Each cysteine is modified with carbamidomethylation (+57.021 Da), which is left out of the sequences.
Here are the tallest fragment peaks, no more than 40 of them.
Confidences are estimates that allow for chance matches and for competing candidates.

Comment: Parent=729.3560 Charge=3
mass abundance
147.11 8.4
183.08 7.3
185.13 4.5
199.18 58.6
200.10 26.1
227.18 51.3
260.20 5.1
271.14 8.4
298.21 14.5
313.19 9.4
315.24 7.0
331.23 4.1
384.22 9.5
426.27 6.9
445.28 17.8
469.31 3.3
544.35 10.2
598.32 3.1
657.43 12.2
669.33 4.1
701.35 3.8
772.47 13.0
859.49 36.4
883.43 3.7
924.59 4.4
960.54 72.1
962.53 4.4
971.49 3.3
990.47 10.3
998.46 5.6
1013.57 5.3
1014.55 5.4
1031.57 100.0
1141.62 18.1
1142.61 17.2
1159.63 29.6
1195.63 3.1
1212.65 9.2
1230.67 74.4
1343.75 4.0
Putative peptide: DRASPAAAEEVVPEWASCLK
How sure: 90%
Next best: none
Molecular formula: C94H148N26O32S
Monoisotopic mass: 2185.0474 Da
Error: -0.5 ppm
Explained intensity: 5%
Bonds covered: 5 of 19
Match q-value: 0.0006
Precursor neutral mass: 2185.046 Da
Order not shown by the fragments: D1-A7, A8-E10, P13-C18
Peak identities: 990.47 -> y8; 147.11 -> y1; 998.46 -> b10; 260.20 -> y2; 669.33 -> b7
Probably co-isolated: ILAQATSDLVNAIK/2 at m/z 728.92, with 227.18 -> b2; 298.21 -> b3; 331.23 -> y3; 426.27 -> b4; 445.28 -> y4; 544.35 -> y5; 657.43 -> y6; 859.49 -> y8; 960.54 -> y9; 1031.57 -> y10; 1159.63 -> y11; 1230.67 -> y12; 1343.75 -> y13

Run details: Sample: Homo sapiens. Sample details: material: laser-microdissected glomeruli (FFPE kidney biopsy); clinical group: C3 glomerulonephritis. Digestion: trypsin.